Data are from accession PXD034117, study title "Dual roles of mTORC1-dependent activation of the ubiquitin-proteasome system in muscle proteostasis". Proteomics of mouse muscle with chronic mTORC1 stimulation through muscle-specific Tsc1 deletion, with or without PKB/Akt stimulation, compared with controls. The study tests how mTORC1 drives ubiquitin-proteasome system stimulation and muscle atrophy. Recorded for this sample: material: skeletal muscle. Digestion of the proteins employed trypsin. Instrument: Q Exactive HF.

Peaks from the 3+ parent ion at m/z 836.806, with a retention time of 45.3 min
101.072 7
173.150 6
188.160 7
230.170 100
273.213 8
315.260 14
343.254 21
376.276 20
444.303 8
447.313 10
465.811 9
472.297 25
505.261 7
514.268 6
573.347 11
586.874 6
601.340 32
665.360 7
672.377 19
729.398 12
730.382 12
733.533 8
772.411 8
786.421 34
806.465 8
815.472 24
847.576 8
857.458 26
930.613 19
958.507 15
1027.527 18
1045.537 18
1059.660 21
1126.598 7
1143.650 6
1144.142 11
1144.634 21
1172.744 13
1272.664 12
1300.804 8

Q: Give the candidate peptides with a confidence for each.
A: (+229.16)-LEEAGGATSVQIEM(+15.99)NK(+229.16)K(+229.16)
Est. probability: 99%
Other candidates: none

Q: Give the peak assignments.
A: 101.07 [imm. Q] | 230.17 [tag ion] | 315.26 [a1] | 343.25 [b1] | 376.28 [y1] | 444.30 [a2] | 472.30 [b2] | 573.35 [a3] | 601.34 [b3] | 672.38 [b4] | 729.40 [b5] | 733.53 [y2] | 786.42 [b6] | 815.47 [parent-CH4SO 3+] | 847.58 [y3] | 857.46 [b7] | 930.61 [y4-CH4SO] | 958.51 [b8] | 1027.53 [b9-H2O] | 1045.54 [b9] | 1059.66 [y5-CH4SO] | 1126.60 [b10-H2O] | 1172.74 [y6-CH4SO] | 1272.66 [b11] | 1300.80 [y7-CH4SO]

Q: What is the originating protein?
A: Myosin-6 (Myh6, Q02566), residues 1152 to 1168 (shared; other genes: 1).

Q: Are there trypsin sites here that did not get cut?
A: Missed sites: 1, after K16.